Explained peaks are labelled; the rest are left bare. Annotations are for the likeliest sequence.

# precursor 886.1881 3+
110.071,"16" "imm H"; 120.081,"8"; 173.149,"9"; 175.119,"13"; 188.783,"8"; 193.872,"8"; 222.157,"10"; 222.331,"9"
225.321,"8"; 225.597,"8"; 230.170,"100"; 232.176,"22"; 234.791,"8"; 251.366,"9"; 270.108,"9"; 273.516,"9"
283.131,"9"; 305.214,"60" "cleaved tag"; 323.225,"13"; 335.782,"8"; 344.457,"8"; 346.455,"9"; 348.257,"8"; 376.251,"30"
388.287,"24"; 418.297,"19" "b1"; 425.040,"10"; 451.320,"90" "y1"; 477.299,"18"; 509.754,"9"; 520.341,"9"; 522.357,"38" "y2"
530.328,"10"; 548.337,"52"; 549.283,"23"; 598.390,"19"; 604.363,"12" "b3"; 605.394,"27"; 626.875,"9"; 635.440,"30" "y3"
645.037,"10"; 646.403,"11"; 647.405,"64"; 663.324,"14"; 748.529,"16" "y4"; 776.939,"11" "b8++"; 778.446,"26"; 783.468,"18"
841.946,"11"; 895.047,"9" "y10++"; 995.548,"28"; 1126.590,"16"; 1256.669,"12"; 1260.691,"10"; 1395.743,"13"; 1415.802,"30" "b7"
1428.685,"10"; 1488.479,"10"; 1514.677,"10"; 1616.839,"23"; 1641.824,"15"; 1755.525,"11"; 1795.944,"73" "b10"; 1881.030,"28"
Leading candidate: [TMTpro]-LGETYK[TMTpro]DHENIIIAK[TMTpro] (prob. 0.99)
PTMs: a TMTpro tag on the N-terminus, a TMTpro tag on K6 and a TMTpro tag on K15
Calculated monoisotopic mass: 2655.5417 Da
Error: +0.3 ppm
Matched intensity: 32%
Cleavages seen: 10 of 14
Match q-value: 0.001
Residues the ladder does not order: G2-E3, T4-Y5, K6-D7, E9-N10

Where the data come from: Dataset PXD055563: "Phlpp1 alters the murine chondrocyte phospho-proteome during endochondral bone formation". The sample derives from Mus musculus. Recorded for this sample: material: chondrocytes; extract: total protein (unenriched); fraction: 08. Proteins were proteolysed with trypsin. Mass spectrometer: Orbitrap Fusion Lumos.